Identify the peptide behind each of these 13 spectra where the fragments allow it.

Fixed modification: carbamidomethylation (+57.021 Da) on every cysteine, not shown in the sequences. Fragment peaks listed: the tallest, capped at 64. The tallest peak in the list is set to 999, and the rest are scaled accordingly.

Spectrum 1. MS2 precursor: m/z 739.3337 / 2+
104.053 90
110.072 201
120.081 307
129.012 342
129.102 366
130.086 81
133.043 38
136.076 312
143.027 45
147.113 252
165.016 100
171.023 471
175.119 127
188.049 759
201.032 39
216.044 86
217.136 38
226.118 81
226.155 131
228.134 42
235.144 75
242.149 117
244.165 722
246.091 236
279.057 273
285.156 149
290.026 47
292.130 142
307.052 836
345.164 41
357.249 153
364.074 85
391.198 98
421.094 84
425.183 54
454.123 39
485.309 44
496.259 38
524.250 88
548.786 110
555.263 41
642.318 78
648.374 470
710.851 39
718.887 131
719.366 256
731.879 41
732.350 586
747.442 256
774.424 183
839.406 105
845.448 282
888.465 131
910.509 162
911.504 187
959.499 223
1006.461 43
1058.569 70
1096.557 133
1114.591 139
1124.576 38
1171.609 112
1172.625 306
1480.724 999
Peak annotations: no ion series assigned
Likeliest peptide: no peptide assigned

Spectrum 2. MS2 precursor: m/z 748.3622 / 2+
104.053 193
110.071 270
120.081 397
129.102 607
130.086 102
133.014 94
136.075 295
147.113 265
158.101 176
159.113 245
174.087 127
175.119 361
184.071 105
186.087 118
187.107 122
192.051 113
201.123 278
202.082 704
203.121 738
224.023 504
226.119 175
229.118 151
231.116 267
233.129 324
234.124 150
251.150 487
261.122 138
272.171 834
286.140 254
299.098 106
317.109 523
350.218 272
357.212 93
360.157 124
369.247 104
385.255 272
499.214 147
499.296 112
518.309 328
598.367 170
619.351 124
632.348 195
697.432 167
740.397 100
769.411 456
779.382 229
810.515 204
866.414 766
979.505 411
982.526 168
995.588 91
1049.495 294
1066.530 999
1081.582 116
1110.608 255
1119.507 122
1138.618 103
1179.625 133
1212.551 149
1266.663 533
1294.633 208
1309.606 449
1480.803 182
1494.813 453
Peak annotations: no ion series assigned
Likeliest peptide: not identified

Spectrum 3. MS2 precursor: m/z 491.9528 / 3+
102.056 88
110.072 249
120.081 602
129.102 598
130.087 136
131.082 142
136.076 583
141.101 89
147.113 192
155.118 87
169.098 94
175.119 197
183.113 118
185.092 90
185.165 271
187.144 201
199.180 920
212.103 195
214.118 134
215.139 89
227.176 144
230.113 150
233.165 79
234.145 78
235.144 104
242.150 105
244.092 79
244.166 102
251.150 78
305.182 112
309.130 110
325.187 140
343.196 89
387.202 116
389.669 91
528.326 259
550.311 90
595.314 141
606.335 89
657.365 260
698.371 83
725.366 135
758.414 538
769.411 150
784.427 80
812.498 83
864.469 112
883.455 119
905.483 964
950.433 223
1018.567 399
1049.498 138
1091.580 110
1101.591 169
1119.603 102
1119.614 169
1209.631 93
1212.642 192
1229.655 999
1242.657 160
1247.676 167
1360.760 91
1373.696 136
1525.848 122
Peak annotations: no ion series assigned
Likeliest peptide: no confident match

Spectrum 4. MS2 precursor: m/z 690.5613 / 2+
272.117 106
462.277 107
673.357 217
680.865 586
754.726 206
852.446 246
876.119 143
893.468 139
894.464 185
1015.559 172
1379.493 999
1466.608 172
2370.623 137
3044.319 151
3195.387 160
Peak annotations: no ion series assigned
Likeliest peptide: no reliable match

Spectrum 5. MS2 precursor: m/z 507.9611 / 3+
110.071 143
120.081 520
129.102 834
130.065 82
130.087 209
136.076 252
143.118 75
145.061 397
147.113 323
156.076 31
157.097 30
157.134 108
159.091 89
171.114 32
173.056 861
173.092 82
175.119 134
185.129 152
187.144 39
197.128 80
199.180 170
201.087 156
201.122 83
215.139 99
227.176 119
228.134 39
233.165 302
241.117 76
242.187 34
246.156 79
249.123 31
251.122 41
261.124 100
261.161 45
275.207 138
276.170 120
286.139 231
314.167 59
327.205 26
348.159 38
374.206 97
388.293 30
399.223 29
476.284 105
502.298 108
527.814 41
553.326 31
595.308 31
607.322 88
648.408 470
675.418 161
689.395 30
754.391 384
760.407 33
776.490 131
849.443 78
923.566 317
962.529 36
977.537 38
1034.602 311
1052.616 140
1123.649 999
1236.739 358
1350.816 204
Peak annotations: no ion series assigned
Likeliest peptide: unassigned

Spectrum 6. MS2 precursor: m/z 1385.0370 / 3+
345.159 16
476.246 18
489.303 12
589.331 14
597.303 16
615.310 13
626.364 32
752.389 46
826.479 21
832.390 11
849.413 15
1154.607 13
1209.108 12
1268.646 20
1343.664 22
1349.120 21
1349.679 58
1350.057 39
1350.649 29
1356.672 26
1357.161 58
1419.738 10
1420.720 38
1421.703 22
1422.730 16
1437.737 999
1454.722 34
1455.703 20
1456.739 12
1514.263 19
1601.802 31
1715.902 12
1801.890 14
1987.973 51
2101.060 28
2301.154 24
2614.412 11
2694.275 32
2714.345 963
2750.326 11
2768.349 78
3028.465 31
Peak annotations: no ion series assigned
Likeliest peptide: no peptide assigned

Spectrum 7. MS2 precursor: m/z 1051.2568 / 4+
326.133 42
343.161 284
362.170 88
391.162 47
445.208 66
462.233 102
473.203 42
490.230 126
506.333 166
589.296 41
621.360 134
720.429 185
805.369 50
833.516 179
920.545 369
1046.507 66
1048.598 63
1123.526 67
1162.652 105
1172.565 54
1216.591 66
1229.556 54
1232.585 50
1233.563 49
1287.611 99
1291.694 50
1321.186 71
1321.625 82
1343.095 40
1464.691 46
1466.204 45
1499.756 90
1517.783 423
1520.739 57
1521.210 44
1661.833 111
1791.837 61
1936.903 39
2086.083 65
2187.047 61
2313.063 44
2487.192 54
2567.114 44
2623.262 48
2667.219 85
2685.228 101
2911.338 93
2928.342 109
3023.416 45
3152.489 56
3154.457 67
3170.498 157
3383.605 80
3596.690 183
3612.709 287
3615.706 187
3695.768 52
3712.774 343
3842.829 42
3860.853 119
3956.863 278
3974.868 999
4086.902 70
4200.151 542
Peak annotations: 3974.868 y34; 1517.783 y13; 920.545 y8; 3712.774 y32; 343.161 b3; 3956.863 b34; 720.429 y6; 3596.690 y31-NH3; 833.516 y7; 506.333 y4; 3170.498 y27; 621.360 y5; 490.230 b4; 1661.833 y15; 2928.342 y25; 1162.652 y10; 462.233 a4; 2685.228 b23; 2911.338 b25; 1499.756 y13-H2O; 362.170 DFV internal; 2667.219 b23-H2O; 3383.605 y29; 3154.457 b27; 1048.598 y9; 2187.047 y19; 3152.489 y27-H2O; 3695.768 y32-NH3; 1291.694 y11; 2623.262 y23-NH3; 391.162 QDF internal; 1464.691 y25++; 3023.416 y26-H2O; 1521.210 y26++; 3842.829 y33-NH3; 473.203 b4-NH3; 326.133 b3-NH3; 589.296 b5; 1343.095 b23++; 1936.903 y17
Likeliest peptide: VQDFVTENVELCQPDKIHICDGSPEENQSLVDFLVK
Reliability: firm, 99%

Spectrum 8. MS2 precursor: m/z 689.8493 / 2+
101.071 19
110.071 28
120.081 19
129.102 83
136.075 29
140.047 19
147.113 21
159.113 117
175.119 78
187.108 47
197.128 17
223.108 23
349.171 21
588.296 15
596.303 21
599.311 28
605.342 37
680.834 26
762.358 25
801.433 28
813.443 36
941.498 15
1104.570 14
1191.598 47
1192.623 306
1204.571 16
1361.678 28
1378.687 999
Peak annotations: no ion series assigned
Likeliest peptide: unidentified

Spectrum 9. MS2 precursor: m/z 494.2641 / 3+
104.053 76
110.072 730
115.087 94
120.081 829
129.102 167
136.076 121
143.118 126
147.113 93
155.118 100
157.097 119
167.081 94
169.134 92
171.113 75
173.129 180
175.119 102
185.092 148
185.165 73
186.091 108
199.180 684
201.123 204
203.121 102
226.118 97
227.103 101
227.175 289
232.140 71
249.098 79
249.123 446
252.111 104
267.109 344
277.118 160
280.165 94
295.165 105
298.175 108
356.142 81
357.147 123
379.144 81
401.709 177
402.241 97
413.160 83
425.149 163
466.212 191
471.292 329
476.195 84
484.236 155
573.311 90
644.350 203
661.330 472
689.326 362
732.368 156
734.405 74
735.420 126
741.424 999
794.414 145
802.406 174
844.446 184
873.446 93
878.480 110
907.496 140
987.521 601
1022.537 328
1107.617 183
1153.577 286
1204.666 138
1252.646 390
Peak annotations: no ion series assigned
Likeliest peptide: no confident match

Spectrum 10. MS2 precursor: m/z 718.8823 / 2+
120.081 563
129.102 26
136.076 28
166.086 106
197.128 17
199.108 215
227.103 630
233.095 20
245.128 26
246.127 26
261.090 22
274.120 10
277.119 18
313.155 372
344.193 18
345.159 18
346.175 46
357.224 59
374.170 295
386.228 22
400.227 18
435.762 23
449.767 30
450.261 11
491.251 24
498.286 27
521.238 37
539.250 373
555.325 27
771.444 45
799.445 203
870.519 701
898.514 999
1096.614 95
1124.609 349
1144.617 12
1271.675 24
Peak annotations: no ion series assigned
Likeliest peptide: unassigned

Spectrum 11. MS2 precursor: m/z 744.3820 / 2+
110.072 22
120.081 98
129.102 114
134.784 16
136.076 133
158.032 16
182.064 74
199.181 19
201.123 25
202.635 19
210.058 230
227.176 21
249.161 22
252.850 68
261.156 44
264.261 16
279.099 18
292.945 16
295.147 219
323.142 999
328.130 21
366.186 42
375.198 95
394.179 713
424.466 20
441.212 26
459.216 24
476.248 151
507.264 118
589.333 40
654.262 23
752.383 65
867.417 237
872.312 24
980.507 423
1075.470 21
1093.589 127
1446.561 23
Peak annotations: no ion series assigned
Likeliest peptide: unknown

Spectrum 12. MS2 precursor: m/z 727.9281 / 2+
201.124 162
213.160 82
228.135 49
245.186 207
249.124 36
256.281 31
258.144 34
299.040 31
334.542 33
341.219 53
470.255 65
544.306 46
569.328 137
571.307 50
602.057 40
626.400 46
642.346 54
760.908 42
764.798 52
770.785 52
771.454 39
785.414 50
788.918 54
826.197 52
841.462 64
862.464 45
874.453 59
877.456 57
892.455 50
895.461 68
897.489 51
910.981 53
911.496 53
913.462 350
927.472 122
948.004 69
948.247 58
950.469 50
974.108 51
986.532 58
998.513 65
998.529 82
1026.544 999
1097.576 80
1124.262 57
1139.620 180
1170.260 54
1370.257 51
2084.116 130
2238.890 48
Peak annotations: no ion series assigned
Likeliest peptide: no confident match

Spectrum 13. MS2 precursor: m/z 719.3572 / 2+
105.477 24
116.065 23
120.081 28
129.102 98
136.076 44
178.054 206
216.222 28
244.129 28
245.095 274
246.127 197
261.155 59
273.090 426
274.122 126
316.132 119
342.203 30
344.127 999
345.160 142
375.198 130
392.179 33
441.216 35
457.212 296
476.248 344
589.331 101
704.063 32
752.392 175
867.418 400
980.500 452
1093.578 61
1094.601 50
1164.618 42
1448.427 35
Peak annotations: no ion series assigned
Likeliest peptide: none found

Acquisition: The sample originates from Nematostella vectensis. The digestion used trypsin. Mass spectrometer used: Q Exactive. Fragments with a clear isotope pattern were recalculated as singly charged ions.